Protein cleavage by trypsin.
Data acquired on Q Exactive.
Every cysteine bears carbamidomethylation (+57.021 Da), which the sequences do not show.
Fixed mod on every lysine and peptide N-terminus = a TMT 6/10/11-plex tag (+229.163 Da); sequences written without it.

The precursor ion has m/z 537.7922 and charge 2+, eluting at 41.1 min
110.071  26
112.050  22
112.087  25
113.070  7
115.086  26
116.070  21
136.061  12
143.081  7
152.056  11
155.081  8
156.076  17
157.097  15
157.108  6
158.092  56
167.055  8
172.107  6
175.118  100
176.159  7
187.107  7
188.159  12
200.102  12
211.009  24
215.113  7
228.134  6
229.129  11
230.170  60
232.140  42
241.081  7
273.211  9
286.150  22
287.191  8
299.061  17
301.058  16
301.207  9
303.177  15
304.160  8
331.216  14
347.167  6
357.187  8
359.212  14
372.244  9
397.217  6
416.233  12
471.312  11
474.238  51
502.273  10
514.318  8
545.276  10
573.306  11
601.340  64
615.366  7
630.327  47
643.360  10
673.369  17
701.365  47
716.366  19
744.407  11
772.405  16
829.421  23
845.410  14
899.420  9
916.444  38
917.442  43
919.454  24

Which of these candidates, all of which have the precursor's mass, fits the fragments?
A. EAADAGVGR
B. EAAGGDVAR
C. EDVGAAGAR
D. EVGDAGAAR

Choice C (EDVGAAGAR). A count of matched b and y ions gives 4 for A, 4 for B, 12 for C and 6 for D.

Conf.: near certain, 99%
Interpreted peaks: 175.118 is y1; 303.177 is y3; 502.273 is y6; 601.340 is y7; 716.366 is y8; 359.212 is b1; 474.238 is b2; 573.306 is b3; 630.327 is b4; 701.365 is b5; 772.405 is b6; 829.421 is b7; 157.108 is y1-18; 158.092 is y1-17; 229.129 is y2-17; 286.150 is y3-17; 357.187 is y4-17; 331.216 is a1; 673.369 is a5; 744.407 is a6; 115.086 is int AA-28; 143.081 is int AA; 157.097 is int VG; 200.102 is int GAA; 228.134 is int VGA; 112.087 is immonium R-17; 230.170 is cleaved tag